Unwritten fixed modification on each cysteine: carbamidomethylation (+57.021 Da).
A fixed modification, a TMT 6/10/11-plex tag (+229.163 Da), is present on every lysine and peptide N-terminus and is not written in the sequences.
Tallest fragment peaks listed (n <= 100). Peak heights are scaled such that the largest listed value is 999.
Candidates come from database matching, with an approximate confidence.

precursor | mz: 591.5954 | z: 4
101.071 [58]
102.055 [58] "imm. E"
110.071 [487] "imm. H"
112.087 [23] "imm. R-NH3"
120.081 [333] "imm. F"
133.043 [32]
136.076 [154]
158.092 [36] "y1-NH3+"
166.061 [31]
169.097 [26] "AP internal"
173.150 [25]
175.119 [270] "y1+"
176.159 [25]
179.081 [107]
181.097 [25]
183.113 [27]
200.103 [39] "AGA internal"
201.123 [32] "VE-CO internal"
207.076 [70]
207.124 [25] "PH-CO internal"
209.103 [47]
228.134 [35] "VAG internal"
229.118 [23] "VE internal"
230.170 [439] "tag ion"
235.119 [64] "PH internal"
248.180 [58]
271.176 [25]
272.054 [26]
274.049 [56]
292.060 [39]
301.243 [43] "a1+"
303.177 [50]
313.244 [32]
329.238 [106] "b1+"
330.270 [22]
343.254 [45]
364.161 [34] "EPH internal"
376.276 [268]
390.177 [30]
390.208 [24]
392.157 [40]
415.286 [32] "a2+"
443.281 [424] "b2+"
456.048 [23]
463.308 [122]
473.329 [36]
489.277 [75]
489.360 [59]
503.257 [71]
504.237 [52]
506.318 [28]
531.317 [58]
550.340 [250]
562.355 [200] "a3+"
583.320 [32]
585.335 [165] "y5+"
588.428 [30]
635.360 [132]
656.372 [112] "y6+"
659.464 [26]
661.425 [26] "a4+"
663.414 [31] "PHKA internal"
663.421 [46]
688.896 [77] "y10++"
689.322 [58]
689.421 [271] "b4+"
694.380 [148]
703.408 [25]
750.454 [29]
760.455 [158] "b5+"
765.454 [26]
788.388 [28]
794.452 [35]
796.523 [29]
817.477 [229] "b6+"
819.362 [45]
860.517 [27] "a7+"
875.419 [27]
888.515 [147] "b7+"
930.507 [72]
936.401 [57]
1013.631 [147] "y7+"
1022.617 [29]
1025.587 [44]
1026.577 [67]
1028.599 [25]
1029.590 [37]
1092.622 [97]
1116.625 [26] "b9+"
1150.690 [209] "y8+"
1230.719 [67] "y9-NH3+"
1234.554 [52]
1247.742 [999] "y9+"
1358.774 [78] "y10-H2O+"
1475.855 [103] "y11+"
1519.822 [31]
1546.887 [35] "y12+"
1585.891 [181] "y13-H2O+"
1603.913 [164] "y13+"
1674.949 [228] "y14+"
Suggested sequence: VNFVAGAVEPHKAPALER
Assignment confidence: 99%
Elemental formula: C102[13C]8H177N27[15N]2O28
Calculated monoisotopic mass: 2362.3527 Da
Share of listed intensity explained: 65%
Bonds covered: 13 of 17
Protein: V-type proton ATPase 116 kDa subunit a 3 (TCIRG1, Q13488)
Position in protein: 167-184
Species: Homo sapiens
Precursor neutral mass: 2362.352 Da
Order not shown by the fragments: F3-V4, P14-E17

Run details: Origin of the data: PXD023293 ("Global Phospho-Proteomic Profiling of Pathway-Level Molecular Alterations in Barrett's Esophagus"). The biological source of the sample is Homo sapiens. Experimental condition: material: esophageal biopsy; multiplexed: Barrett's esophagus, paired adjacent normal and non-Barrett's control biopsies. For digestion, trypsin was used. The mass spectrometer used for acquisition was Q Exactive HF-X. Peaks come from MaxQuant's processed lists, in which most multiply charged fragments are given as 1+.